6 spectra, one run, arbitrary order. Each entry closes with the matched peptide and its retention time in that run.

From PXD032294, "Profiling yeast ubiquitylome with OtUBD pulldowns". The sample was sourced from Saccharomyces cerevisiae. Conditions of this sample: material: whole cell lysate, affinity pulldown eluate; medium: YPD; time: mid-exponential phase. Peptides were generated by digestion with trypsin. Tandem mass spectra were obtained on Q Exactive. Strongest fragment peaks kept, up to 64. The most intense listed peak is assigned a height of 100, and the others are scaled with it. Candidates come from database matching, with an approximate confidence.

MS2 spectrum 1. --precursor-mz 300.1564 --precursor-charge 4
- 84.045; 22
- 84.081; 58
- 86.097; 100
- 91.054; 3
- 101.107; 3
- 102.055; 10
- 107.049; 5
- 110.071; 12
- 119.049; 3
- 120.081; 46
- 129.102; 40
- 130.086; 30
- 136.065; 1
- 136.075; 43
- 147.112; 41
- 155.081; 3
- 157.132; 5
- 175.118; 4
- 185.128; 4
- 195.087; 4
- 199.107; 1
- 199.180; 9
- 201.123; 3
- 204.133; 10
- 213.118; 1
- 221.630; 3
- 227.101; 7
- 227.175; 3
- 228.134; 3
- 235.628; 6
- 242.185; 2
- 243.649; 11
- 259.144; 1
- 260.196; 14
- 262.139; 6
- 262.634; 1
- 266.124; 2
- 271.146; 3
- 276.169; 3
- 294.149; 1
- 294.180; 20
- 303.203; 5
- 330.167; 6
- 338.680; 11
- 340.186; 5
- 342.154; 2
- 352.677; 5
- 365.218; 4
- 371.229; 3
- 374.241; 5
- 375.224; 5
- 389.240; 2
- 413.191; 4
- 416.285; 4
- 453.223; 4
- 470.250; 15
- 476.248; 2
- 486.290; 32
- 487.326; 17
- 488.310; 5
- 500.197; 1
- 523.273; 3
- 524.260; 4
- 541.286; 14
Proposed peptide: KFGHAYEAFK, probability 99%
Ions assigned:
84.05	E-H2O immonium
84.08	K-NH3 immonium
101.11	a_1
102.06	E immonium
110.07	H immonium
120.08	F immonium
129.10	y_1-H2O
130.09	y_1-NH3
136.08	Y immonium
147.11	y_1
235.63	b_4++
259.14	b_2-NH3
262.14	b_5-H2O++
262.63	b_5-NH3++
266.12	internal GHA
271.15	b_5++
276.17	b_2
294.18	y_2
342.15	internal FGH
352.68	b_6++
365.22	y_3
413.19	internal FGHA
453.22	b_4-NH3
470.25	b_4
476.25	y_4-H2O
523.27	b_5-H2O
524.26	b_5-NH3
541.29	b_5
RT: 51.0 min

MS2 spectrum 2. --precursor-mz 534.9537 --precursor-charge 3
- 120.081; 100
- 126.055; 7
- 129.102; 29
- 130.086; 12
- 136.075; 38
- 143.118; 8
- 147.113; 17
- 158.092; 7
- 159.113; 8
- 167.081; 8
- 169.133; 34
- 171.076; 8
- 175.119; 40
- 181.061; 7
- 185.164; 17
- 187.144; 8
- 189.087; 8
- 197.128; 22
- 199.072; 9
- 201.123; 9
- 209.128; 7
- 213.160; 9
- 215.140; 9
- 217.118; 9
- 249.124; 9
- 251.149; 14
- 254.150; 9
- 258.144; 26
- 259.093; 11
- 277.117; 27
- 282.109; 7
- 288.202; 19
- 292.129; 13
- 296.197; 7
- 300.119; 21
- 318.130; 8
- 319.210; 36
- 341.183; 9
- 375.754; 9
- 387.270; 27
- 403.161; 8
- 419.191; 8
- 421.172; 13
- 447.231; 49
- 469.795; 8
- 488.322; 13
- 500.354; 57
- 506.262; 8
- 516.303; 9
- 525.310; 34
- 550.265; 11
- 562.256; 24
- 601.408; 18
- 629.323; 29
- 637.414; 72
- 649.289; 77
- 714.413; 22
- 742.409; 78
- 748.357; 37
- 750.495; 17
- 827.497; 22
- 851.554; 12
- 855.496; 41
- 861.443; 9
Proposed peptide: IC[Methylthio]RPLIIVSDGQSR, probability 99%
Ions assigned:
158.09	y_1-NH3
175.12	y_1
419.19	b_3
447.23	y_4
562.26	y_5
629.32	b_5
649.29	y_6
714.41	a_6
742.41	b_6
748.36	y_7
827.50	a_7
855.50	b_7
861.44	y_8
RT: 107.1 min

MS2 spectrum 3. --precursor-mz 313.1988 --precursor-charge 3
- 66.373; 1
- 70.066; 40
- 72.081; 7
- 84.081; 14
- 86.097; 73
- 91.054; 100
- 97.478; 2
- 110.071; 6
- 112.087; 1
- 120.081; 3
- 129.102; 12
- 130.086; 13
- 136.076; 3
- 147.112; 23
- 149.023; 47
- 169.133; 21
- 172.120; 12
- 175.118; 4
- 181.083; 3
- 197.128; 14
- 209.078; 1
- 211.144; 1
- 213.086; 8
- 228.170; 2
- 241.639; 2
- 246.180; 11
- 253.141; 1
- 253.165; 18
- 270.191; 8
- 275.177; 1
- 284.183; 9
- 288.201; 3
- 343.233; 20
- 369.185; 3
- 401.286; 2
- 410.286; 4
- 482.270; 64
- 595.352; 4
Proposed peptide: LRPDLPVK, probability 99%
Ions assigned:
70.07	P immonium
72.08	V immonium
84.08	K-NH3 immonium
86.10	L/I immonium
112.09	R-NH3 immonium
129.10	y_1-H2O
130.09	y_1-NH3
147.11	y_1
169.13	internal PV-CO
172.12	y_3++
175.12	b_3-H2O++
197.13	internal PV
211.14	internal LP
213.09	internal PD
228.17	y_2-H2O
241.64	b_4++
246.18	y_2
253.17	b_2-NH3
270.19	b_2
343.23	y_3
369.19	internal RPD
482.27	b_4
595.35	b_5
RT: 59.4 min

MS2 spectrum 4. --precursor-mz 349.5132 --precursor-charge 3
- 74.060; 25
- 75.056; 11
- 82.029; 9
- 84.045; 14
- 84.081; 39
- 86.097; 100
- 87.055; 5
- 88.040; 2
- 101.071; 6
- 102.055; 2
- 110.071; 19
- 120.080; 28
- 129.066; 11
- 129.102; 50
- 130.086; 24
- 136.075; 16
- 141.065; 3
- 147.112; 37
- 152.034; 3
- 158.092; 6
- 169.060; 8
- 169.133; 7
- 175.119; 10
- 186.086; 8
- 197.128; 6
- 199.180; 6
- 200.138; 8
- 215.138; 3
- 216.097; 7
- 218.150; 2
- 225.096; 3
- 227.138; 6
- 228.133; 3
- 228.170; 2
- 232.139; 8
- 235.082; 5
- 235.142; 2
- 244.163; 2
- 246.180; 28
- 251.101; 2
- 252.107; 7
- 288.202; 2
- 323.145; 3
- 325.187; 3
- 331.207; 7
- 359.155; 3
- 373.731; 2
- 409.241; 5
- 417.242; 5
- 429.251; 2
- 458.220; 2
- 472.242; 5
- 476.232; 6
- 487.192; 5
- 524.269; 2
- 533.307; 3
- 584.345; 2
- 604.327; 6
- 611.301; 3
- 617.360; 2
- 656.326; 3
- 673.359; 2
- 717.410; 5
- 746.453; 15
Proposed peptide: ANHLSDYVK, probability 99%
Ions assigned:
74.06	y_1++
84.08	K-NH3 immonium
86.10	L/I immonium
87.06	N immonium
88.04	D immonium
110.07	H immonium
129.10	y_1-H2O
130.09	y_1-NH3
136.08	Y immonium
147.11	y_1
158.09	a_2
169.06	b_2-NH3
186.09	b_2
228.17	y_2-H2O
246.18	y_2
252.11	internal NH
323.15	b_3
409.24	y_3
524.27	y_4
611.30	y_5
RT: 50.7 min

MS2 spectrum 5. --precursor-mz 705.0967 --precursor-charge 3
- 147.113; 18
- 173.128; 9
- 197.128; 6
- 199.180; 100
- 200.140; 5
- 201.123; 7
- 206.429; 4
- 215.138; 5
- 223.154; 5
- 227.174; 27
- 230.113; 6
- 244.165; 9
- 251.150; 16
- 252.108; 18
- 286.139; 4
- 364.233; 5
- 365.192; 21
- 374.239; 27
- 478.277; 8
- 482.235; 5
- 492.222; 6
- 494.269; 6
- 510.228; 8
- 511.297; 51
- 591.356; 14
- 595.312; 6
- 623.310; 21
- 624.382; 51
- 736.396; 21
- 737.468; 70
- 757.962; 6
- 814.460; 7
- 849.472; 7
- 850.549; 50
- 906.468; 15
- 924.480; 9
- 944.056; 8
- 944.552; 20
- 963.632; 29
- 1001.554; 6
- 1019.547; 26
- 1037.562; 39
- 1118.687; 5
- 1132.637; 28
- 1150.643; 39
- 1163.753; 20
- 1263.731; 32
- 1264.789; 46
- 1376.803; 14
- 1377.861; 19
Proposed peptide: ILGDLSHLTSILILIHNIK, probability 99%
Ions assigned:
147.11	y_1
173.13	internal LS-CO
197.13	internal LT-H2O
199.18	a_2
201.12	internal LS
215.14	internal LT
223.15	internal HL-CO
227.17	b_2
251.15	internal HL
252.11	internal HN
286.14	internal LGD
364.23	internal LIH
365.19	internal IHN
374.24	y_3
478.28	internal LIHN
494.27	y_4-NH3
511.30	y_4
624.38	y_5
736.40	b_7
737.47	y_6
757.96	y_13++
849.47	b_8
850.55	y_7
944.06	y_17++
963.63	y_8
1019.55	b_10-H2O
1037.56	b_10
1132.64	b_11-H2O
1150.64	b_11
1163.75	y_10
1263.73	b_12
1264.79	y_11
1376.80	b_13
1377.86	y_12
RT: 165.2 min

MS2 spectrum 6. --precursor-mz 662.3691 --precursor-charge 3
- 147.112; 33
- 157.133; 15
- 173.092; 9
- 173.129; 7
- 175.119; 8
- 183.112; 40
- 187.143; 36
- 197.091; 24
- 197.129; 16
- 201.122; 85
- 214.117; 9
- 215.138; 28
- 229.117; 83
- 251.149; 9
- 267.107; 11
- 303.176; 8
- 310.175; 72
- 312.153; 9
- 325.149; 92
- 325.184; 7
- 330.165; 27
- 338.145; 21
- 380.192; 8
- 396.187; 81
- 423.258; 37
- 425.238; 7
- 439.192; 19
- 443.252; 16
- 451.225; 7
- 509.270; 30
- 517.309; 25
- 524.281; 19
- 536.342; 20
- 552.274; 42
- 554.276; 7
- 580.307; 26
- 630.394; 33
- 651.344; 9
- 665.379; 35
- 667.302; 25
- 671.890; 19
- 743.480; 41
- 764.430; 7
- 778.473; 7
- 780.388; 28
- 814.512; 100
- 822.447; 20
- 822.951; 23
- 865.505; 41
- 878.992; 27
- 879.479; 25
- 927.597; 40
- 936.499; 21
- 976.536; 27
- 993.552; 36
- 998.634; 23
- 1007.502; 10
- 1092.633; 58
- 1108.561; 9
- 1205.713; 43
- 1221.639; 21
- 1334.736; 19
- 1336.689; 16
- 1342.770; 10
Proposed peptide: IDITAEHLVQSIELLYK, probability 99%
Ions assigned:
147.11	y_1
173.09	internal TA
187.14	internal IT-CO
197.13	internal IT-H2O
201.12	a_2
215.14	internal IT
229.12	b_2
251.15	internal HL
267.11	internal EH
310.18	y_2
312.15	internal DIT-H2O
330.17	internal DIT
338.15	internal AEH
380.19	internal EHL
423.26	y_3
425.24	b_4-H2O
439.19	internal TAEH
443.25	b_4
451.23	internal AEHL
536.34	y_4
665.38	y_5
671.89	y_11++
778.47	y_6
780.39	b_7
822.45	y_14++
822.95	y_14++ isotope
865.51	y_7
878.99	y_15++
936.50	y_16++
976.54	y_8-NH3
993.55	y_8
1092.63	y_9
1205.71	y_10
1342.77	y_11
RT: 161.2 min